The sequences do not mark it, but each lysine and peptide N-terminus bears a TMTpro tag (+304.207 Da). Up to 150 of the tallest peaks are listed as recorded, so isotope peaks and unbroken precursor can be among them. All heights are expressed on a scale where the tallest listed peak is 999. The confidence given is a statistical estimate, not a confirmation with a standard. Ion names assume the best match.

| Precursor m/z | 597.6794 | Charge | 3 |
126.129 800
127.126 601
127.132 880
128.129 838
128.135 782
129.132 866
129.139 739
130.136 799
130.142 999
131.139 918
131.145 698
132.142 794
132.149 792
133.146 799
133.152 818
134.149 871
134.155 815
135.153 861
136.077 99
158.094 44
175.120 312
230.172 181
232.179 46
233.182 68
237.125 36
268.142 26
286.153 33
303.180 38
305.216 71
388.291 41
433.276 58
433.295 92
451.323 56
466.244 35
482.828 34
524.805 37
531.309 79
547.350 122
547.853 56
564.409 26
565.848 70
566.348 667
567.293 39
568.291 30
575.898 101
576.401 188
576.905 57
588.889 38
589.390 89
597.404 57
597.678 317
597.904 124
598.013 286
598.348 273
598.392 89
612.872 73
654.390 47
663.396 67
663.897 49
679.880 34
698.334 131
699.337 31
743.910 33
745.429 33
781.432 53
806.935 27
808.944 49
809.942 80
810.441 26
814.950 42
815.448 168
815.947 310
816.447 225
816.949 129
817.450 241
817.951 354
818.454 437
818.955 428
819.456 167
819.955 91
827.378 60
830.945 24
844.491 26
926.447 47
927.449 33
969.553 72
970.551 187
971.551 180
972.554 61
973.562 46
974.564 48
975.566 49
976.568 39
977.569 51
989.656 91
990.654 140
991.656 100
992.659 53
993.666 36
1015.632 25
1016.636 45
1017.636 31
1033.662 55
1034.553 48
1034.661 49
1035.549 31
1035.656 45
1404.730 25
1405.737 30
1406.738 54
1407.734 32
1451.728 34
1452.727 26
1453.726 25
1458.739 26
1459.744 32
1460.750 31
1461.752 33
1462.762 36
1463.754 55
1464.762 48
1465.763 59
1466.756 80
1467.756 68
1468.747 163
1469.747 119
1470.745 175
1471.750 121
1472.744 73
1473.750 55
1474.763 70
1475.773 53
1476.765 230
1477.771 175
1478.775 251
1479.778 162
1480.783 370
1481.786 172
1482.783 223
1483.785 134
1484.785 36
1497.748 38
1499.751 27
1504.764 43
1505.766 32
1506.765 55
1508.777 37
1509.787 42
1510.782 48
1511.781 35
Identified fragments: 126.13 tag reporter, 127.13 tag reporter, 127.13 tag reporter, 128.13 tag reporter, 128.14 tag reporter, 129.13 tag reporter, 129.14 tag reporter, 130.14 tag reporter, 130.14 tag reporter, 131.14 tag reporter, 131.15 tag reporter, 132.14 tag reporter, 132.15 tag reporter, 133.15 tag reporter, 133.15 tag reporter, 134.15 tag reporter, 134.16 tag reporter, 135.15 tag reporter, 136.08 immonium Y, 158.09 y1-NH3, 175.12 y1, 286.15 y2-NH3, 303.18 y2, 305.22 tag ion, 433.28 b1, 433.30 b2²⁺, 466.24 y3, 482.83 b3²⁺, 547.35 b4²⁺, 547.85 b4²⁺ M+1, 567.29 y4, 568.29 y4 M+1, 597.68 precursor³⁺, 598.01 precursor³⁺ M+1, 598.35 precursor³⁺ M+2, 612.87 b5²⁺, 654.39 b6-H2O²⁺, 663.40 b6²⁺, 663.90 b6²⁺ M+1, 679.88 y8²⁺, 698.33 y5, 699.34 y5 M+1, 827.38 y6, 926.45 y7, 927.45 y7 M+1
Ranking:
1) QKVEMTYQR: 99%
Modifications: only the fixed ones | Chemical formula: C66[13C]14H133N17[15N]4O22S | Monoisotopic mass: 1790.0006 Da | Error: +8.8 ppm | Bonds covered: 8 of 8 | Neutral mass: 1790.016 Da | Residues whose order the peaks leave open: none

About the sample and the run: Material from Mus musculus was analysed. Recorded for this sample: run type: fraction series; material: hippocampus; fraction: 6. Proteolytic enzyme: trypsin. Recorded with HCD fragmentation (instrument: Orbitrap Exploris 480).